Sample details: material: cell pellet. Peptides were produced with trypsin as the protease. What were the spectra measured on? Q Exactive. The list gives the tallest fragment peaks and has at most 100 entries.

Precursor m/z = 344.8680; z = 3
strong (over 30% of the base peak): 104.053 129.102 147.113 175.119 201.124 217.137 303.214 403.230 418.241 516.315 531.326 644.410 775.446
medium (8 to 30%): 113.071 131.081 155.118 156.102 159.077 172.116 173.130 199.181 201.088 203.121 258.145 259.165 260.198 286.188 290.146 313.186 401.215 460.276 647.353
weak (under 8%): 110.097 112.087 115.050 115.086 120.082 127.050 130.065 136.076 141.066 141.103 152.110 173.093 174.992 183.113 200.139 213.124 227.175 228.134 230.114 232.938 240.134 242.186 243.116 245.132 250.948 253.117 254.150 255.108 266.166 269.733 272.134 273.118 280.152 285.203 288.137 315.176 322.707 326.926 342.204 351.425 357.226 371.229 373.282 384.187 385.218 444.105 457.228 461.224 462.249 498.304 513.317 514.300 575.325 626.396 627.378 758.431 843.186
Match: TGVMLIDRK [high]
Chemical formula: C44H81N13O13S; Precursor error: +2.3 ppm; Cleavages seen: 7 of 8; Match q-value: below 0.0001; From protein: Ferritin (ftnA, A0A0B7GY71); Position in protein: 148-156; Residues the ladder does not order: T1-G2
Fragment assignments:
147.113,y1
303.214,y2
152.110,y2²⁺
418.241,y3
531.326,y4
266.166,y4²⁺
644.410,y5
322.707,y5²⁺
775.446,y6
159.077,b2
258.145,b3
129.102,y1-H2O
285.203,y2-H2O
286.188,y2-NH3
401.215,y3-NH3
513.317,y4-H2O
514.300,y4-NH3
626.396,y5-H2O
627.378,y5-NH3
758.431,y6-NH3
141.066,b2-H2O
240.134,b3-H2O
131.081,a2
199.181,int(LI-CO)
217.137,int(ML-CO)
227.175,int(LI)
245.132,int(ML)
272.134,int(DR)
288.137,int(GVM)
342.204,int(LID)
385.218,int(IDR)
498.304,int(LIDR)
104.053,M immonium
112.087,R-NH3 immonium